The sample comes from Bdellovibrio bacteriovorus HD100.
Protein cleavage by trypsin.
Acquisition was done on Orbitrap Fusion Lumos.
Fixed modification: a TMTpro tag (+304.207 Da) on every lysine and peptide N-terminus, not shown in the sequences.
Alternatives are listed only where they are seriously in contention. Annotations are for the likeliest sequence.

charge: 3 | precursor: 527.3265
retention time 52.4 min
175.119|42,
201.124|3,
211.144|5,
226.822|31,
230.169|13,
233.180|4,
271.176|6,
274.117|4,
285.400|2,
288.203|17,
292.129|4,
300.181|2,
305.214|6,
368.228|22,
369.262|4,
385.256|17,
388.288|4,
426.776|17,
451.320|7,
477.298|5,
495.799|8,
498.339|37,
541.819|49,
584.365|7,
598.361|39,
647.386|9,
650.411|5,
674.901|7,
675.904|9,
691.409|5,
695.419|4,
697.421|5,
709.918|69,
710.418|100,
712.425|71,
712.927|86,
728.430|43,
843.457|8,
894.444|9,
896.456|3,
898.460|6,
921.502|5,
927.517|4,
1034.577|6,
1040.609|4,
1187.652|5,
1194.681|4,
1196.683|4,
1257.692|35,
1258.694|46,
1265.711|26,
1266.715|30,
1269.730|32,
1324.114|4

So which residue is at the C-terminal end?
R, arginine.

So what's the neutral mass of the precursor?
Computed: 1578.958 Da. Method: (m/z − 1.00728) × 3.

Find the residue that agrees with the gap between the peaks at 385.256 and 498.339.
Difference 113.083, in line with leucine or isoleucine (L/I) (residue mass 113.084).

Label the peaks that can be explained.
y(1) (175.119), y(2) (288.203), y(3) (385.256), y(4) (498.339), y(6) (728.430), y(7) (843.457), b(1)++ (369.262), b(2)++ (426.776), b(3)++ (477.298), b(4)++ (541.819), b(5)++ (598.361), y(2)-NH3 (271.176), y(3)-NH3 (368.228), y(6)-H2O (710.418), internal LP (211.144), whole tag (305.214)

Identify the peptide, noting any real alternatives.
KDTELPIR
Reliability: very strong, 99%

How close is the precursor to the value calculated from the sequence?
From the calculated m/z, 527.3270, an error of -0.9 ppm follows.

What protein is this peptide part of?
PA14 domain-containing protein (Bd3184, Q6MIH4), residues 211 to 218.